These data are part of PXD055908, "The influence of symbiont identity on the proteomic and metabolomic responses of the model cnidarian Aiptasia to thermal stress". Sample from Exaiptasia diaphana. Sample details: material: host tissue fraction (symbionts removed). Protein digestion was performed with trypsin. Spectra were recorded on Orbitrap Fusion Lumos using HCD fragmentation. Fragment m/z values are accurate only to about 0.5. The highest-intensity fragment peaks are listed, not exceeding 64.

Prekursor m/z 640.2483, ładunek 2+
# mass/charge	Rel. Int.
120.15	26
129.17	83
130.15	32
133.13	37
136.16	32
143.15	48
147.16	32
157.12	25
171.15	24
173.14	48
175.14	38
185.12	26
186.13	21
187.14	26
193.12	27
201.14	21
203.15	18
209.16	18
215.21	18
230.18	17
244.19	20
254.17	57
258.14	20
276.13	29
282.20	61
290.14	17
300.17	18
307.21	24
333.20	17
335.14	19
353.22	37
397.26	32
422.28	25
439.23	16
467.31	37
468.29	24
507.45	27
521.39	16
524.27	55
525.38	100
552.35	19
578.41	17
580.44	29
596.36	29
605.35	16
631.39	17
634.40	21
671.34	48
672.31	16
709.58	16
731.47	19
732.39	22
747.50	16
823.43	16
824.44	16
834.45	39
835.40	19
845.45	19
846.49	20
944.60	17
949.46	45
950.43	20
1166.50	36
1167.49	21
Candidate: LGC[+57.0215]DYFGC[+57.0215]C[+57.0215]K
ID confidence: 99%
Close rivals: none close
Calculated monoisotopic mass: 1278.4832 Da; Precursor mass error: -0.9 ppm; Bonds covered: 9 of 9; From protein: Snake toxin/toxin-like domain-containing protein (A0A913YL48); Order taken from the database: none
Peak assignments: Imm-F = 120.15, y1-H2O = 129.17, Imm-Y = 136.16, a2 = 143.15, y1 = 147.16, b2 = 171.15, y2 = 307.21, y3 = 467.31, y4 = 524.27, precursor-H2O^2 = 631.39, y5 = 671.34, y5+i = 672.31, y6 = 834.45, y6+i = 835.40, y7 = 949.46, y7+i = 950.43, y9 = 1166.50, y9+i = 1167.49